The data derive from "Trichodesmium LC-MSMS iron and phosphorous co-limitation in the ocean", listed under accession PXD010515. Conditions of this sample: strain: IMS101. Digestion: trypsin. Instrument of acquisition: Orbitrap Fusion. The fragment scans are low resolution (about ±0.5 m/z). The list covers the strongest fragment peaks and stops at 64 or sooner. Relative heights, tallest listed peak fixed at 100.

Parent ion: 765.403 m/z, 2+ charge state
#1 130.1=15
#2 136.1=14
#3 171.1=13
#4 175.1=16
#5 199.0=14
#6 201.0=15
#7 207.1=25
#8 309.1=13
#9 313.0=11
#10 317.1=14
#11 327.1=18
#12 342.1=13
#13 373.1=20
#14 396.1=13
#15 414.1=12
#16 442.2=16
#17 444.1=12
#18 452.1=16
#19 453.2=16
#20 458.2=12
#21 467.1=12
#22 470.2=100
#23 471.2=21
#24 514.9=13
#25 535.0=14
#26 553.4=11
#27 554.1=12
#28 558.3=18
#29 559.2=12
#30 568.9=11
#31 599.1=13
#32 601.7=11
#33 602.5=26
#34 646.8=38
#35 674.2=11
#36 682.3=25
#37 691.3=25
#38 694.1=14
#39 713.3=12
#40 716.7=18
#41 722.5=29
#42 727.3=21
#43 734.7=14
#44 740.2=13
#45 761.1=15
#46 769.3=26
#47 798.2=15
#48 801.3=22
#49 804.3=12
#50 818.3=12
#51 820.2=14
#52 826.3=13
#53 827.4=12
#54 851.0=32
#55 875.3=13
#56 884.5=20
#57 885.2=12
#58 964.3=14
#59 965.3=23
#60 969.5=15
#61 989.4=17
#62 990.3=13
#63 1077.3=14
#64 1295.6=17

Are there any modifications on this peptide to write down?
No, none to report.

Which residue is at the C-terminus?
K, that is, lysine.

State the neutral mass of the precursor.
By the relation M = (m/z − 1.00728) × 2, M is 1528.791 Da.

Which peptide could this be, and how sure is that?
* SFPTQSIWLPPEK, probability 98%

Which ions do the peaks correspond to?
a2	207.1
y3	373.1
y4-H2O	452.1
y4	470.2
y4 iso1	471.2
b7	761.1
y6	769.3
y8	969.5
y11	1295.6

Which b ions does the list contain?
b7.